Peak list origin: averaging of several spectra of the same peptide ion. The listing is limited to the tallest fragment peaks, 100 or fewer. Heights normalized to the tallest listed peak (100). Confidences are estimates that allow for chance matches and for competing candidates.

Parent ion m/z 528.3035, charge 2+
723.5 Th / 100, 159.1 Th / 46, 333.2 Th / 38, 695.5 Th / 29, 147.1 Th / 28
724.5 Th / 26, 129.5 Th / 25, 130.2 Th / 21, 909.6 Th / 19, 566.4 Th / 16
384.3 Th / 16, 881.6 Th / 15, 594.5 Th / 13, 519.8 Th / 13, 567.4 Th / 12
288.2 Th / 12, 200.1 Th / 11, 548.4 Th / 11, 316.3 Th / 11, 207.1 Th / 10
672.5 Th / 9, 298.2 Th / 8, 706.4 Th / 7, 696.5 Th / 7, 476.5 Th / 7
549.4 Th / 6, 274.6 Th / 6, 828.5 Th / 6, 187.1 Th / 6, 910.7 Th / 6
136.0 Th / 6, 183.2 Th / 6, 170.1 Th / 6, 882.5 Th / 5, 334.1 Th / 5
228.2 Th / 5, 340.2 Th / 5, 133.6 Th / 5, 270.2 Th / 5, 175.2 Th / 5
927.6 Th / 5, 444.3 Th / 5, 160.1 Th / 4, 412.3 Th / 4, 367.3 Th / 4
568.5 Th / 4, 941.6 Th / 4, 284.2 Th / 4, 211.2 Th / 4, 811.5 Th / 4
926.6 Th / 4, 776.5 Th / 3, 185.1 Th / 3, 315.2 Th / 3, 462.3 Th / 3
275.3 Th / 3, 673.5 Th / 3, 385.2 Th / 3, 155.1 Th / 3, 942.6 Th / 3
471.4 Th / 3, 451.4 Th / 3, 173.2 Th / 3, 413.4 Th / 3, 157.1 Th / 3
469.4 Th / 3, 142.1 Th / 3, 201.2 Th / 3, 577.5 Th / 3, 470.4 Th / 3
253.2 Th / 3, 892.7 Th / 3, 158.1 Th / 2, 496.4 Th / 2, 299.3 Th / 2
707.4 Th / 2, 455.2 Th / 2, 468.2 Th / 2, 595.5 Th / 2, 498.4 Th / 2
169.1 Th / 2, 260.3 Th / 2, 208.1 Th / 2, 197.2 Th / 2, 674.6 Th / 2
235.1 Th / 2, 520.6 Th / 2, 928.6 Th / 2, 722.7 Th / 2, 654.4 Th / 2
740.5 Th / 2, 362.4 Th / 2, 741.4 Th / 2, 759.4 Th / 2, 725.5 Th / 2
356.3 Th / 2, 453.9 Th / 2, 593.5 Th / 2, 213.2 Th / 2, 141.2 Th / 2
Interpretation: NLRPLEWK (0.99)
Mods: none
Intensity explained: 61%
Cleavages seen: 7 of 7
Residues whose order the peaks leave open: none
Identified fragments:
ion	m/z
y1	147.1
imm W	159.1
a2	200.1
b2-NH3	211.2
b2	228.2
y4²⁺	288.2
y2-H2O	315.2
y2-NH3	316.3
y2	333.2
a3	356.3
b3-NH3	367.3
b3	384.3
b3 iso1	385.2
y3-H2O	444.3
y3	462.3
a5	566.4
b5-NH3	577.5
b5	594.5
b5 iso1	595.5
y5-H2O	654.4
y5	672.5
y5 iso1	673.5
a6	695.5
b6-NH3	706.4
b6-NH3 iso1	707.4
b6	723.5
b6 iso1	724.5
y6-NH3	811.5
y6	828.5
a7	881.6
b7	909.6
b7 iso1	910.7
y7	941.6
y7 iso1	942.6

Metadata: The sample material stems from Zea mays. Precursors were fragmented using HCD. MS2 resolution: low (0.5 m/z tolerance).